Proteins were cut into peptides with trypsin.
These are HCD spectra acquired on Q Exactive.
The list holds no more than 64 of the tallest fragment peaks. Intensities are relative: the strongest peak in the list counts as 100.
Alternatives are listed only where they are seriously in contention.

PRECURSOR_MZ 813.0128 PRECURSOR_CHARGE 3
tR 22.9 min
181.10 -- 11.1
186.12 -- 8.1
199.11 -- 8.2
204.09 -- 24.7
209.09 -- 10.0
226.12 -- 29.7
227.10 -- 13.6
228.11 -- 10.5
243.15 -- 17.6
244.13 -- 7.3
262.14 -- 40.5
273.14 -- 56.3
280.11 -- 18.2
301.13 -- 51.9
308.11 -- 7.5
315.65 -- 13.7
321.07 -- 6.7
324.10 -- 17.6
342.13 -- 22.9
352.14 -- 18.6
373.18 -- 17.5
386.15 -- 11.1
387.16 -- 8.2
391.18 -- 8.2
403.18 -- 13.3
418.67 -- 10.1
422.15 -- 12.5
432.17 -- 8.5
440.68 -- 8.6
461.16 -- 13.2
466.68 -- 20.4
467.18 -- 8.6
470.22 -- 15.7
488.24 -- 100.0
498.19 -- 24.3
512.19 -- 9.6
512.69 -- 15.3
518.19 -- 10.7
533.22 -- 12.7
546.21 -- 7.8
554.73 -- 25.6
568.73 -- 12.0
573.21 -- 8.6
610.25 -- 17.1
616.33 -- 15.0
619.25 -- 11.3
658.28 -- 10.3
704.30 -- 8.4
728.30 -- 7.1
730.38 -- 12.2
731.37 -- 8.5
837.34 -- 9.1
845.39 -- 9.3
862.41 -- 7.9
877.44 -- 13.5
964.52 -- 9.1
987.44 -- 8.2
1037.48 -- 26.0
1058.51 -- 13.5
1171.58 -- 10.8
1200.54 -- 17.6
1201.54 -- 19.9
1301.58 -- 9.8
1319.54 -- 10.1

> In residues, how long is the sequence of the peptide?
It contains 18 residues.

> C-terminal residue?
Lysine (K).

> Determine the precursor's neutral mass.
Using (m/z − 1.00728) × 3, the mass is 2436.017 Da.

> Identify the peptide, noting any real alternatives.
- HYC(cam)GK(cam)C(cam)C(cam)LTYC(cam)FNKPEDK [90%]

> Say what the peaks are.
262.14 = y2 | 391.18 = y3 | 488.24 = y4 | 616.33 = y5 | 730.38 = y6 | 877.44 = y7 | 1037.48 = y8 | 1200.54 = y9 | 1301.58 = y10 | 301.13 = b2 | 461.16 = b3 | 518.19 = b4 | 432.17 = b6(2+) | 512.19 = b7(2+) | 568.73 = b8(2+) | 619.25 = b9(2+) | 244.13 = y2-H2O | 373.18 = y3-H2O | 470.22 = y4-H2O | 610.25 = b9-H2O(2+) | 273.14 = a2 | 199.11 = PE-CO internal | 209.09 = PE-H2O internal | 227.10 = PE internal | 243.15 = GK(cam) internal | 280.11 = C(cam)F-CO internal | 308.11 = C(cam)F internal | 321.07 = C(cam)C(cam) internal | 324.10 = YC(cam) internal | 342.13 = PED internal | 403.18 = C(cam)GK(cam) internal | 422.15 = C(cam)FN internal | 1201.54 = y9+i

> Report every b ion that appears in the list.
b2, b3, b4, b6, b7, b8 and b9.

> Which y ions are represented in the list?
y2, y3, y4, y5, y6, y7, y8, y9 and y10.